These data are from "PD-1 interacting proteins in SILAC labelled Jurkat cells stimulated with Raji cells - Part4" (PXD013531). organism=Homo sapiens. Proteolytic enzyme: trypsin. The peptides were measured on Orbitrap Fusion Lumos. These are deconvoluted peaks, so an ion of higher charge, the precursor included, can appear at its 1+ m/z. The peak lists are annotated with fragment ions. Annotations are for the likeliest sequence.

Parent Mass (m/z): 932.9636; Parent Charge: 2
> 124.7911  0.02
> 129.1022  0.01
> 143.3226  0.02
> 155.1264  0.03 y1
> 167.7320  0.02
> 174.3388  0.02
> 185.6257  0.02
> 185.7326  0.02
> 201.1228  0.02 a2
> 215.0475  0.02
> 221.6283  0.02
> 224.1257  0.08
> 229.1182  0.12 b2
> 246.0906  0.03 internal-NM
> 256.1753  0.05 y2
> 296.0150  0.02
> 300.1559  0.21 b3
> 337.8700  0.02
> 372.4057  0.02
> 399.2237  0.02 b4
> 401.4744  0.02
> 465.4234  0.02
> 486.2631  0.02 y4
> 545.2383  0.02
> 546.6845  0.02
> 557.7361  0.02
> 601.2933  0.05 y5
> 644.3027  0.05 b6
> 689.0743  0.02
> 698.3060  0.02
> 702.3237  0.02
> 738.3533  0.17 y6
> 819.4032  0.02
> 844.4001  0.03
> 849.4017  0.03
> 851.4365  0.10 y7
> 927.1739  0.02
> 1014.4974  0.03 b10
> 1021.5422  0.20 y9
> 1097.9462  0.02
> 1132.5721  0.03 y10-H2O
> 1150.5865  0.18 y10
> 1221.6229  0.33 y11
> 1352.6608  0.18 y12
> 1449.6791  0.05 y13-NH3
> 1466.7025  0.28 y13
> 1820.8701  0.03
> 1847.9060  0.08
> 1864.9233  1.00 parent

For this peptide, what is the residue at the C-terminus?
K, that is, lysine.

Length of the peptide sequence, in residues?
Peptide length = 17 residues.

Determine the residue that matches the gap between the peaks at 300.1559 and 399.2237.
A residue mass of 99.0684, that of valine (V), matches the observed gap of 99.0678.

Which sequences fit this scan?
{"VEAVNMAEGIIHDTETK[Label:13C(6)15N(2)]": "99%"}

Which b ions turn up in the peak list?
b2, b3, b4, b6 and b10.

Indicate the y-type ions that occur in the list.
y1, y2, y4, y5, y6, y7, y9, y10, y11, y12 and y13.